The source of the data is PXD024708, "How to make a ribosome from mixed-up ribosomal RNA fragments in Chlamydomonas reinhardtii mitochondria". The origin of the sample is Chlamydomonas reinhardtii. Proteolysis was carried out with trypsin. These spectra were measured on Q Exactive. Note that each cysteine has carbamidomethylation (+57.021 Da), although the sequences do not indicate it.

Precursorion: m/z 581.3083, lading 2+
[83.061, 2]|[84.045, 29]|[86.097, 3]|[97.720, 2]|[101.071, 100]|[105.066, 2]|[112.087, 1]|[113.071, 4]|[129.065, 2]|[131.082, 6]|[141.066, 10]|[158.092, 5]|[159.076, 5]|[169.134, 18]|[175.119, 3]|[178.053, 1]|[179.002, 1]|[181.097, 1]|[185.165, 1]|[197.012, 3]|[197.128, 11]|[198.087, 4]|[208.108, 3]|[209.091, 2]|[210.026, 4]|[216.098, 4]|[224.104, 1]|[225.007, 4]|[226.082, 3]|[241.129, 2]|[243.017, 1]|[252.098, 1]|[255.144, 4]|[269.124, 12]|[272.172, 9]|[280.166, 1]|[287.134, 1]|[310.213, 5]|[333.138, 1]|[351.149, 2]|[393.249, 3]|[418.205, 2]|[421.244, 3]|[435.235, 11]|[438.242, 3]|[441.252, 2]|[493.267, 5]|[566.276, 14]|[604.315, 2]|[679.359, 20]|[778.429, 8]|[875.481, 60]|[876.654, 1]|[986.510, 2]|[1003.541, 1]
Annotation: 175.119 -> y1, 272.172 -> y2, 435.235 -> y3, 566.276 -> y4, 679.359 -> y5, 778.429 -> y6, 875.481 -> y7, 438.242 -> y7 2+, 1003.541 -> y8, 159.076 -> b2, 287.134 -> b3, 158.092 -> y1-NH3, 255.144 -> y2-NH3, 418.205 -> y3-NH3, 986.510 -> y8-NH3, 141.066 -> b2-H2O, 269.124 -> b3-H2O, 131.082 -> a2, 169.134 -> PV-CO internal, 197.128 -> PV internal, 198.087 -> SQ-H2O internal, 216.098 -> SQ internal, 310.213 -> PVL internal, 441.252 -> PVLM internal, 604.315 -> PVLMY internal, 84.045 -> immonium Q-NH3, 86.097 -> immonium L/I, 101.071 -> immonium Q, 112.087 -> immonium R-NH3
Candidate peptides:
1. ASQPVLMYPR, 0.99
Chemical formula: C52H84N14O14S; Calculated mass: 1160.6012 Da; Intensity explained: 86%; Cleavages seen: 8 of 9; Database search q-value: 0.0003; Taxon: Chlamydomonas reinhardtii; Neutral mass: 1160.602 Da